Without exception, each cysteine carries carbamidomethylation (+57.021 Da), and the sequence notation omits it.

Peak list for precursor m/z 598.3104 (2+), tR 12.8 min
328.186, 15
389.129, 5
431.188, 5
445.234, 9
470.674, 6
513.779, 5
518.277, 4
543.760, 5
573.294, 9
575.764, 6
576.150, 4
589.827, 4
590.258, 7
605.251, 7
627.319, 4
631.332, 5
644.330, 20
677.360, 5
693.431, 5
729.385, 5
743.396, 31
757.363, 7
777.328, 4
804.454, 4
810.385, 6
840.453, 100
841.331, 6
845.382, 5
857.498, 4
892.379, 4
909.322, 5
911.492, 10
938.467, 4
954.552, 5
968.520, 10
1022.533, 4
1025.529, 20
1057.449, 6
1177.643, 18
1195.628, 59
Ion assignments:
y5: 445.234
y6: 573.294
y7: 644.330
y8: 743.396
y9: 840.453
y10: 911.492
y11: 968.520
y12: 1025.529
prec: 1195.628
Candidate: GLGGAPVAQGPSGK
Confidence: probable, 90%
Modifications: none | Monoisotopic mass: 1194.6357 Da | Intensity explained: 60% | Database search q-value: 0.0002 | Protein: Ubiquitin-like domain-containing protein (PDIGIT_LOCUS6734, A0A9W4UF02) | Position in protein: 185-198 | Organism: Periconia digitata | Precursor neutral mass: 1194.606 Da | Stretches of unproven order: G1-L2, G10-K14

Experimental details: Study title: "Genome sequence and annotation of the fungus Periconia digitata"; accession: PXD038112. Sample source (organism): Periconia digitata. Experimental condition: strain: Y3 (CNCM I-4278); material: mycelium. The digest was prepared with trypsin. Instrument = timsTOF Pro.